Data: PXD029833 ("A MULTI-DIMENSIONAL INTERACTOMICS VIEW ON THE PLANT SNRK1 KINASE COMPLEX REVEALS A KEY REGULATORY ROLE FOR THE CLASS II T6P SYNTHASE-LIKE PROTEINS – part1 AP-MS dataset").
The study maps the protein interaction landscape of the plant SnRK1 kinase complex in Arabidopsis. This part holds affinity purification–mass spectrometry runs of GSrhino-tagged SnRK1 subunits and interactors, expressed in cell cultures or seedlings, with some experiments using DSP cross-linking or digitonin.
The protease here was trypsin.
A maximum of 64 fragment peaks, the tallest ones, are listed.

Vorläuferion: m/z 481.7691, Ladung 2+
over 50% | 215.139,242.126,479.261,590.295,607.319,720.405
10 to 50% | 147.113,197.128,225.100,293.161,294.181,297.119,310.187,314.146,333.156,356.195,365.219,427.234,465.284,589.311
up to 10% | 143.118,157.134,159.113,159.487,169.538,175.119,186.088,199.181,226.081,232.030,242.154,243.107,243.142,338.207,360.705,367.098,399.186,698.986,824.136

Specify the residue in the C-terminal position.
Lysine (K).

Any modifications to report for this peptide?
No reportable modification.

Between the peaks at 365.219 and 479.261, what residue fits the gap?
The two peaks differ by 114.042; this matches asparagine (N), residue mass 114.043.

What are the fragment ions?
y_6 720.405; y_5 607.319; y_5-NH3 590.295; a_2 215.139; y_4 479.261; y_2 294.181; y_1 147.113; y_3 365.219; int. QNA 314.146; int. IQN 356.195; int. NAF 333.156; y_6++ 360.705; b_3-H2O 338.207; int. QN 243.107; int. NA 186.088

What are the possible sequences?
ELIQNAFK
P(correct): 99%

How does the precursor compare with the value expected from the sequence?
The deviation from the calculated m/z of 481.7689 is +0.4 ppm.

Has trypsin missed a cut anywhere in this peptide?
No.

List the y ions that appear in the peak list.
y1, y2, y3, y4, y5 and y6.

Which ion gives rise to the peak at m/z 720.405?
The ion observed at m/z 720.405 is y_6. It represents the last 6 residues (IQNAFK), charge 1+.